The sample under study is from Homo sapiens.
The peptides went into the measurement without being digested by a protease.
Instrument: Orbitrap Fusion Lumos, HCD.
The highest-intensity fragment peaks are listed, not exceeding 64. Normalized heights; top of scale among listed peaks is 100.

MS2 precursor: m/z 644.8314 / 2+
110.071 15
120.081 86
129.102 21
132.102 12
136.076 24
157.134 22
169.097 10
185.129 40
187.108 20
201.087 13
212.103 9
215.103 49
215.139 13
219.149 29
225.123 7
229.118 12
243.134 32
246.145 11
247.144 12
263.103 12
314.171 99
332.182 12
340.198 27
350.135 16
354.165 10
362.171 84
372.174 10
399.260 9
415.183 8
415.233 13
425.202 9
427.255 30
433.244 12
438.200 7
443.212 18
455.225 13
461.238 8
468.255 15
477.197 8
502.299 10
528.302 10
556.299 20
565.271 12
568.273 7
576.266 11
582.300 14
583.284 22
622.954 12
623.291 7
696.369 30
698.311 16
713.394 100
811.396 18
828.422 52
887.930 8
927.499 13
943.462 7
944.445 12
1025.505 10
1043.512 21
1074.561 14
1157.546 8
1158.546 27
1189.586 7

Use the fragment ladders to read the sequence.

Taking the precursor at m/z 644.8314 with its charge of 2+, we get a neutral mass of 1287.648 Da.

Take water plus a proton (19.018) as the start and read the y series from the C-terminus:
y1 132.102: +113.084 = L/I
y2 246.145: +114.043 = N
y4 502.299: +256.154 = a mass that would fit K + Q
y6 713.394: +211.095 = a mass that would fit N + P
y7 828.422: +115.028 = D
y9 1074.561: +246.139 = a mass that would fit F + V
y10 1189.586: +115.025 = D
Interval from the last y ion to the full peptide (MH+): 99.07 = V

From a start of one proton (1.007), the b ions read from the N-terminal end:
b2 215.103: +214.096 = a mass that would fit D + V
b3 362.171: +147.068 = F
b4 461.238: +99.067 = V
b5 576.266: +115.028 = D
b 1043.512: +467.246 = an open gap
Step from the last b ion to MH+ less water: 227.13 = a mass that would fit A + R, or L/I + N, or Q + V

That gives VDFVD[gap 211.095][gap 256.154]NL; these steps do not settle the rest. L = Leu or Ile.

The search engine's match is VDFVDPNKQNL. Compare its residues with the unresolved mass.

- PN: calculated 211.096, observed 211.095
- KQ: calculated 256.154, observed 256.154
The peptide's calculated mass is 1287.646 Da.

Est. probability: 99%
Assignments: 713.394 = y6, 120.081 = F immonium, 362.171 = b3, 828.422 = y7, 215.103 = b2, 696.369 = y6-NH3, 219.149 = FV-CO internal, 340.198 = PNK internal, 1043.512 = b9, 187.108 = a2, 811.396 = y7-NH3, 468.255 = PNKQ internal, 582.300 = PNKQN internal, 1074.561 = y9, 455.225 = DPNK internal, 229.118 = y2-NH3, 263.103 = DF internal, 247.144 = FV internal, 132.102 = y1, 433.244 = a4, 246.145 = y2, 576.266 = b5, 502.299 = y4, 1025.505 = b9-H2O, 212.103 = PN internal, 461.238 = b4, 477.197 = DFVD internal, 1189.586 = y10